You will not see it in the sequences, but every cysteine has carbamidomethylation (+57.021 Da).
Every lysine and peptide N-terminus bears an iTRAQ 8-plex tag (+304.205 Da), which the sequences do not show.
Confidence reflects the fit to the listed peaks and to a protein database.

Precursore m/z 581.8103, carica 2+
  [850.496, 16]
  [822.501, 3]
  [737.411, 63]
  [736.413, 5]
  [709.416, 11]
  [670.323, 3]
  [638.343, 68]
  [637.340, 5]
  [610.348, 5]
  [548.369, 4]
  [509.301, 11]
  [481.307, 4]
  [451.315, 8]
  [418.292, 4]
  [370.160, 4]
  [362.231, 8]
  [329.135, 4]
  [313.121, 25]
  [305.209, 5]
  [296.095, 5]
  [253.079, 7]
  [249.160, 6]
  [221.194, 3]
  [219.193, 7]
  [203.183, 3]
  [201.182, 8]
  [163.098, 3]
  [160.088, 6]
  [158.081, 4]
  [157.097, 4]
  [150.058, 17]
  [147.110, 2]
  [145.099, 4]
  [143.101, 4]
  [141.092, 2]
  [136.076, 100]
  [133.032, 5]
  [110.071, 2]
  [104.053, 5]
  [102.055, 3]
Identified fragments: 150.058 -> y1, 313.121 -> y2, 362.231 -> b1, 509.301 -> b2, 638.343 -> b3, 737.411 -> b4, 850.496 -> b5, 481.307 -> a2, 610.348 -> a3, 709.416 -> a4, 822.501 -> a5, 102.055 -> immonium E, 104.053 -> immonium M, 136.076 -> immonium Y
Suggested sequence: GFEVIYM
Assignment confidence: firm
Mods: only the fixed ones | Monoisotopic mass: 1161.6047 Da | Mass error: +1.2 ppm | Share of listed intensity explained: 75% | Backbone bonds with an ion: 6 of 6

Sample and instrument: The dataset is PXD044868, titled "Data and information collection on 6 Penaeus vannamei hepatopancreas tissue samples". Species: Penaeus vannamei. Recorded for this sample: material: hepatopancreas; treatment: white spot syndrome virus infection; time: 12 h post infection. Enzyme: trypsin. Mass spectrometer: Q Exactive HF.